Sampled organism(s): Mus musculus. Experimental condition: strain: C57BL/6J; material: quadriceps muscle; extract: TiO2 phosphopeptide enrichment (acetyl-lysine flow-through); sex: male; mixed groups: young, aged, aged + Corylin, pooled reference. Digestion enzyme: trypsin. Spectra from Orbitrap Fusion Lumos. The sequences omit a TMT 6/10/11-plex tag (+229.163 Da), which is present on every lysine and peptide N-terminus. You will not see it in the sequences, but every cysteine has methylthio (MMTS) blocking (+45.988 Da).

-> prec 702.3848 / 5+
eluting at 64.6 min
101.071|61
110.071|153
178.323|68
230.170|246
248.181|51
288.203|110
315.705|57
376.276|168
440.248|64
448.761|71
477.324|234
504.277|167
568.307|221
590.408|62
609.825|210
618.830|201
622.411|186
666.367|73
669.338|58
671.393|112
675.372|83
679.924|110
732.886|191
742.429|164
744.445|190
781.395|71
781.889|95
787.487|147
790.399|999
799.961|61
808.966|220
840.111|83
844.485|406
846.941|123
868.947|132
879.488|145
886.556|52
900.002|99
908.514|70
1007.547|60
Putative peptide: ALQEAHQQTLDDLQAEEDKVNT(-18.01)LTK, very likely, 85%
Modifications: dehydration on T22
Monoisotopic mass: 3506.8825 Da
Intensity explained: 90%
Backbone bonds with an ion: 20 of 24
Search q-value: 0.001
Precursor neutral mass: 3506.888 Da
Stretches of unproven order: A1-E4, N21-T22
Fragment assignments: {"101.071": "immonium Q", "110.071": "immonium H", "230.170": "tag ion", "376.276": "y1", "440.248": "b6++", "477.324": "y2", "504.277": "b7++", "568.307": "b8++", "590.408": "y3", "609.825": "b9-H2O++", "618.830": "b9++", "622.411": "y7++", "666.367": "b10-H2O++", "671.393": "b4", "675.372": "b10++", "679.924": "y8++", "732.886": "b11++", "742.429": "b5", "744.445": "y9++", "781.395": "b12-H2O++", "781.889": "b12-NH3++", "787.487": "y5", "790.399": "b12++", "799.961": "y10-H2O++", "808.966": "y10++", "844.485": "y11++", "846.941": "b13++", "879.488": "b6", "886.556": "y6", "900.002": "y12-NH3++", "908.514": "y12++", "1007.547": "b7"}